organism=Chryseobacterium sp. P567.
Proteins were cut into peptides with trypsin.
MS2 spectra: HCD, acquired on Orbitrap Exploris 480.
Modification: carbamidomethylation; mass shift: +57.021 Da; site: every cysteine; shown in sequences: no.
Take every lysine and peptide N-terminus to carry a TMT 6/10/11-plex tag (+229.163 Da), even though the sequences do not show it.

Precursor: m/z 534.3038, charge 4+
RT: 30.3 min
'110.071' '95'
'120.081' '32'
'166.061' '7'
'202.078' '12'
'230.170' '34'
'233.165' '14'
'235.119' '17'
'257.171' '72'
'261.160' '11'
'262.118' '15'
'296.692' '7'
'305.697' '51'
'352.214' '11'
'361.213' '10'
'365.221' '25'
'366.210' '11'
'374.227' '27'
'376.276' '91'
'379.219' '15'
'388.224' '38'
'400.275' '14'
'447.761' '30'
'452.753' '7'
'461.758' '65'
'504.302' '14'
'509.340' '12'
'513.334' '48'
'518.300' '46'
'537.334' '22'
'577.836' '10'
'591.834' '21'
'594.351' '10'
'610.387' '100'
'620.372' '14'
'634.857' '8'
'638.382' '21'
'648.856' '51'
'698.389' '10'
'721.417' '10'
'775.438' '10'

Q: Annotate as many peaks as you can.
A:
376.276  y1 +K
513.334  y2 +H
257.171  y2++
610.387  y3 +P
305.697  y3++
400.275  b2 +LG
537.334  b3 +H
638.382  b4 +T
775.438  b5 +H
388.224  b5++
461.758  b6++ +F
518.300  b7++ +I
591.834  b8++ +F
648.856  b9++ +N
698.389  b10++ +V
721.417  y4-H2O
361.213  y4-H2O++
620.372  b4-H2O
379.219  b5-H2O++
452.753  b6-H2O++
509.340  a3
233.165  int. FI-CO
235.119  int. PH
261.160  int. FI
262.118  int. FN
110.071  imm. H
120.081  imm. F
230.170  whole tag

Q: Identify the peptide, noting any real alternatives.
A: LGHTHFIFNVEPHK
Chance of being right: 99%

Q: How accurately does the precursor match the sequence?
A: That is an error of -1.3 ppm, since the calculated m/z is 534.3045.

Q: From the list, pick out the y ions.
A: y1, y2 and y3.

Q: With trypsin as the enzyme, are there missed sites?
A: None present.

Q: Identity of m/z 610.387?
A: The peak at m/z 610.387 is y3: the last 3 residues (PHK), charge 1+.